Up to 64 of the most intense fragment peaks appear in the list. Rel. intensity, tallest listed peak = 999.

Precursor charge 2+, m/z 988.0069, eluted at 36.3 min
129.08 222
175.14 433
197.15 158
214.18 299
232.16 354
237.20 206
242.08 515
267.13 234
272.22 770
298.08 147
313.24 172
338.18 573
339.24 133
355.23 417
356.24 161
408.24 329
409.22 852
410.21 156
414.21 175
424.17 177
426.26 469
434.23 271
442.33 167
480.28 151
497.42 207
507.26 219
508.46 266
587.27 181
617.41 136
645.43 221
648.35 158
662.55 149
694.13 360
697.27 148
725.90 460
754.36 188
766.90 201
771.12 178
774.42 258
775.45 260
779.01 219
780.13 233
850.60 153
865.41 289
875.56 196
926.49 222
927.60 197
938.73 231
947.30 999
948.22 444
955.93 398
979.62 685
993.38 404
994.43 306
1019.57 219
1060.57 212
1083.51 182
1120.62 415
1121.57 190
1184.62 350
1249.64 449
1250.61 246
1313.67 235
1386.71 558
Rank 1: QLLAVHETAEEM(ox)VVHPR (confidence 99%)
Calculated mass: 1973.9993 Da | Mass error: -0.0 ppm | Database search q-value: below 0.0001 | Precursor neutral mass: 1973.999 Da | Residues the ladder does not order: Q1-L2, A9-E11, M12-V14
Peak identities: 175.14 y1 | 214.18 a2 | 242.08 b2 | 272.22 y2 | 338.18 b3-NH3 | 355.23 b3 | 408.24 b4-H2O | 409.22 y3 | 410.21 y3+i | 426.26 b4 | 497.42 a5 | 508.46 y4 or b5-NH3 | 645.43 b6-NH3 | 648.35 y11-H2O²⁺ | 662.55 b6 | 725.90 y12²⁺ | 754.36 y6 | 774.42 b7-NH3 | 865.41 y7-H2O | 875.56 b8-NH3 | 1083.51 y9 | 1184.62 y10 | 1313.67 y11

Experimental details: The sample was prepared from Mycolicibacterium smegmatis. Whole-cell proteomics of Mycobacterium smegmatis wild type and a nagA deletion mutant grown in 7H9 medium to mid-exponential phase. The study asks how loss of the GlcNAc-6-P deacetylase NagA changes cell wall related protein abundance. Experimental condition: material: whole cells; medium: Middlebrook 7H9; time: mid-exponential phase (OD600 0.8); genotype: wild type. Proteolysis was carried out with trypsin. Which instrument? Orbitrap Fusion. Fragment masses are of low resolution, good to about 0.5 m/z.